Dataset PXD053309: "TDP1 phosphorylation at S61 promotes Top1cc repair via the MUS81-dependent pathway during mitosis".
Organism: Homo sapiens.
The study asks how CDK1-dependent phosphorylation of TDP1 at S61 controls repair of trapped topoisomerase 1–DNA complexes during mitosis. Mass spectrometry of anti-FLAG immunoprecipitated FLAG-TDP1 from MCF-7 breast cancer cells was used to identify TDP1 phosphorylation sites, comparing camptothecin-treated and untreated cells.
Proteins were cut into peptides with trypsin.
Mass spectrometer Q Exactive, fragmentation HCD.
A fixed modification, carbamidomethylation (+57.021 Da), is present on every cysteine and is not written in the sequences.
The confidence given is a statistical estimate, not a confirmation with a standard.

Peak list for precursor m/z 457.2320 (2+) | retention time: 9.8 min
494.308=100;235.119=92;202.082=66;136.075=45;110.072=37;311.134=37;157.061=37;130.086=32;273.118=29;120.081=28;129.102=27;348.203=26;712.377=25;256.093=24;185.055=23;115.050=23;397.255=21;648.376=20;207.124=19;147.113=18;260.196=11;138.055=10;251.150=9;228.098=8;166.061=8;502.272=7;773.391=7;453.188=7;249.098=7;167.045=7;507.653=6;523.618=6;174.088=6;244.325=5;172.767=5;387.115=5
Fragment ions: 147.113 is y(1), 260.196 is y(2), 397.255 is y(3), 494.308 is y(4), 712.377 is y(6), 202.082 is b(2), 273.118 is b(3), 129.102 is y(1)-H2O, 130.086 is y(1)-NH3, 185.055 is b(2)-NH3, 256.093 is b(3)-NH3, 174.088 is a(2), 207.124 is int(PH-CO), 235.119 is int(PH), 251.150 is int(HI), 348.203 is int(PHI), 453.188 is int(AM(ox)PH), 110.072 is H immonium
Ranked matches:
  SNAM(ox)PHIK | 99%
Modifications: oxidation on M4; Share of listed intensity explained: 68%; Backbone bonds with an ion: 6 of 7; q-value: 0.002; Precursor neutral mass: 912.449 Da